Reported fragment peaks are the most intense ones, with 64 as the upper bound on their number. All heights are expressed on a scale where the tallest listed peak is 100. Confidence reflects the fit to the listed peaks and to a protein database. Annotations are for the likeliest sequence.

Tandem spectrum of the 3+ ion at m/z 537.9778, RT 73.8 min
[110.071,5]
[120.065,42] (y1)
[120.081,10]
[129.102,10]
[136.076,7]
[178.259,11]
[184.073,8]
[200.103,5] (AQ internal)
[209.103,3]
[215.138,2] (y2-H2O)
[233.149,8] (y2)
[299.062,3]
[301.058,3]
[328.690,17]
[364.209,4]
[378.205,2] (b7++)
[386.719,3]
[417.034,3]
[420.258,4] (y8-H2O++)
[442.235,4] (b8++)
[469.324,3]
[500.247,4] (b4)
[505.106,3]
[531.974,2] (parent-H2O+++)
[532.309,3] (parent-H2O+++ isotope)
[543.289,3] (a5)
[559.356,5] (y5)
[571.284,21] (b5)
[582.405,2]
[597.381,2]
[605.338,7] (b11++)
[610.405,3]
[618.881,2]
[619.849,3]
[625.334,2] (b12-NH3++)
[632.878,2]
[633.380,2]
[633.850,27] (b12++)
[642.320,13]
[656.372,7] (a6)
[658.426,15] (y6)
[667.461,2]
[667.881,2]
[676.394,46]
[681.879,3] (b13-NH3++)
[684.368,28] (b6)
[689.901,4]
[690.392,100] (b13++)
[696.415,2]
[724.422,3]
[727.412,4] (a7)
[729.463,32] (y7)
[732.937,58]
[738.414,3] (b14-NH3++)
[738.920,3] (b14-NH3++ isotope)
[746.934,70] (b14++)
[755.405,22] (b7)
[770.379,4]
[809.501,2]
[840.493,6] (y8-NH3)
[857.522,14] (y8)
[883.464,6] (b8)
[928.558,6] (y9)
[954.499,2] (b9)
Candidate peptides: {"IDRDAIAQAVRGLIT": "confident"}
Mods: none | Chemical formula: C69H122N22O22 | Theoretical neutral mass: 1610.9104 Da | Precursor mass error: +0.7 ppm | Bonds covered: 11 of 14 | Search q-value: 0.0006 | Protein match: Transketolase (TKT, P29401) | Location: 607-621 | Organism: Homo sapiens | Neutral mass: 1610.912 Da

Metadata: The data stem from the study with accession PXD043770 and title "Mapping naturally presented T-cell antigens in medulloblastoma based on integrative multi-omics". Derived from Homo sapiens. Enzyme field: none; sample not digested. Acquired on Orbitrap Fusion Lumos with HCD.